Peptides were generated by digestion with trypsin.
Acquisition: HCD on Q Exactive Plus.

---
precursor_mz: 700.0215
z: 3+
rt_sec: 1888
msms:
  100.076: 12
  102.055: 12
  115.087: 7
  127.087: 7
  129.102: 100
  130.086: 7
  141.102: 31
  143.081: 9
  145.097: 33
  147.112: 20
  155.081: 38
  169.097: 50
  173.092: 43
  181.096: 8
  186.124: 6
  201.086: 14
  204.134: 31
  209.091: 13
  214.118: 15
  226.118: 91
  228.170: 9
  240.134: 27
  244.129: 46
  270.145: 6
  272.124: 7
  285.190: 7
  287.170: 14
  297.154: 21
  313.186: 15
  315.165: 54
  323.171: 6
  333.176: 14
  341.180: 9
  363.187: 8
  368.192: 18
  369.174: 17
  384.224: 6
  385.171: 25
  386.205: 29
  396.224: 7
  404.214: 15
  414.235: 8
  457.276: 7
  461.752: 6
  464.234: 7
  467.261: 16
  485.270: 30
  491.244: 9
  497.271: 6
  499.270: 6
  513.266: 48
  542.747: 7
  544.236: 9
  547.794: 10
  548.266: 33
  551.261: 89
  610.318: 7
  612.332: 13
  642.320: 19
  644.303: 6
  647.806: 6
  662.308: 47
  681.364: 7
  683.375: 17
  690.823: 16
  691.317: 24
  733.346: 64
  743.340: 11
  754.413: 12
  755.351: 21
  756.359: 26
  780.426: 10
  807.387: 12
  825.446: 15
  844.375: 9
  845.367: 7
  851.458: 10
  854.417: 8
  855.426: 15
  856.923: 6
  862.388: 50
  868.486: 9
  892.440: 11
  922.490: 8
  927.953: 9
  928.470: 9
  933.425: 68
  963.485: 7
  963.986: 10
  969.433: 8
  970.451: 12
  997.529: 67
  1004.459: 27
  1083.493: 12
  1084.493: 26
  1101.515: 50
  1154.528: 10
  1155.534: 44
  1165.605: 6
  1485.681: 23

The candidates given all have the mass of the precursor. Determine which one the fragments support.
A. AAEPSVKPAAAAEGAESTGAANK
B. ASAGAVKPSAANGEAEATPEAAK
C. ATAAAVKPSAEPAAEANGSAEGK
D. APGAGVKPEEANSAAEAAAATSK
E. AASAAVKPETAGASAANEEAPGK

Candidate C: ATAAAVKPSAEPAAEANGSAEGK. Matched b and y ions by option: 10 for A, 3 for B, 29 for C, 5 for D and 8 for E.

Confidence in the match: 0.99
Fragment assignments: imm(E) 102.055, internal AA-CO 115.087, y1-H2O 129.102, y1-NH3 130.086, internal PA-CO 141.102, internal AA 143.081, a2 145.097, y1 147.112, b2-H2O 155.081, internal PA 169.097, b2 173.092, y2-H2O 186.124, internal AE 201.086, y2 204.134, internal AAA 214.118, b3-H2O 226.118, internal VK 228.170, internal PAA 240.134, b3 244.129, internal AAE 272.124, a4 287.170, b4-H2O 297.154, internal KPS 313.186, b4 315.165, y3 333.176, b5-H2O 368.192, internal AEPA 369.174, internal KPSA 384.224, internal PSAE 385.171, b5 386.205, y4 404.214, a6 457.276, b6-H2O 467.261, b6 485.270, y5 491.244, b11++ 499.270, y12-NH3++ 542.747, b12++ 547.794, y6 548.266, y12++ 551.261, b14-NH3++ 610.318, y7-H2O 644.303, y7 662.308, y8 733.346, y16++ 743.340, b9-NH3 780.426, y17++ 807.387, y9-H2O 844.375, y9-NH3 845.367, b10-NH3 851.458, y18++ 856.923, y9 862.388, b10 868.486, y19++ 892.440, y20++ 927.953, y10 933.425, y21++ 963.485, y21++ M+1 963.986, b11 997.529, y11 1004.459, y12-NH3 1084.493, y12 1101.515, y16 1485.681
Probable co-eluting peptide: DKANDVGSFTSEK, 2+, precursor 699.33. Ions: y3 363.187, y4 464.234, b5 544.236, y7 755.351, y10 1083.493, y11 1154.528